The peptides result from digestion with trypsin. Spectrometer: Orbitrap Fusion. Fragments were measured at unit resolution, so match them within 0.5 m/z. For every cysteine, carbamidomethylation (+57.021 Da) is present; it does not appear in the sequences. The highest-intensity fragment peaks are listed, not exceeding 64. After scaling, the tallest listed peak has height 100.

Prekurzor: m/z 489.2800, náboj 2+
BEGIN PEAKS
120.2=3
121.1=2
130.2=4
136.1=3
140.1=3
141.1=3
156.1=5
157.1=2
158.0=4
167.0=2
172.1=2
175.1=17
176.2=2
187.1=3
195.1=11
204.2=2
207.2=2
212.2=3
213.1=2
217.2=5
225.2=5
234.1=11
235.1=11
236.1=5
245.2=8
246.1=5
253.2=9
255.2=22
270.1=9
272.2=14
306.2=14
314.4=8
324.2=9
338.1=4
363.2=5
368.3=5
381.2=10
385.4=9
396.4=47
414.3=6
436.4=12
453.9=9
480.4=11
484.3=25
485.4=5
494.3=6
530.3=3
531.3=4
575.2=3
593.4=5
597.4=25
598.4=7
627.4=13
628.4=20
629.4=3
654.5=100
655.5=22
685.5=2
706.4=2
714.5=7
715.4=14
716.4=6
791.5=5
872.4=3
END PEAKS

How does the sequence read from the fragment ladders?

For precursor m/z 489.2800 and charge 2+: neutral mass 976.545 Da.

y ions, from the C-terminus, starting at water plus a proton (19.018):
y1 175.1: +156.1 = R
y2 272.2: +97.1 = P
y3 385.4: +113.2 = L/I
y4 484.3: +98.9 = V
y5 597.4: +113.1 = L/I
y6 654.5: +57.1 = G
y7 791.5: +137.0 = H
End of the y ladder to MH+: 186.1 = a gap (could be W, or A + D, or E + G, or S + V, in either order)

Stepping through the b ions from the N-terminus, beginning from a proton (1.007):
b(n) 187.1: +186.1 = a gap (could be W, or A + D, or E + G, or S + V, in either order)
b(n) 324.2: +137.1 = H
b(n) 381.2: +57.0 = G
b(n) 494.3: +113.1 = L/I
b(n) 593.4: +99.1 = V
b(n) 706.4: +113.0 = L/I
Step from the last b ion to MH+ less water: 253.1 = a gap (could be P + R, in either order)

What the steps support is (186.1 Da)HGLVLPR; they leave the rest open. L is written for L/I.

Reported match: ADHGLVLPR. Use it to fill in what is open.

186.1 Da is AD, whose residues add up to 186.064.
The whole peptide comes to 976.545 Da, against 976.545 measured.

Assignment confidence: near certain
What each peak is: [(158.0, "y1-NH3+"), (175.1, "y1+"), (187.1, "b2+"), (255.2, "y2-NH3+"), (272.2, "y2+"), (306.2, "b3-H2O+"), (324.2, "b3+"), (363.2, "b4-H2O+"), (368.3, "y3-NH3+"), (381.2, "b4+"), (385.4, "y3+"), (396.4, "y7++"), (453.9, "y8++"), (480.4, "prec-H2O++"), (484.3, "y4+"), (485.4, "y4+ isotope"), (494.3, "b5+"), (593.4, "b6+"), (597.4, "y5+"), (598.4, "y5+ isotope"), (654.5, "y6+"), (655.5, "y6+ isotope"), (706.4, "b7+"), (791.5, "y7+")]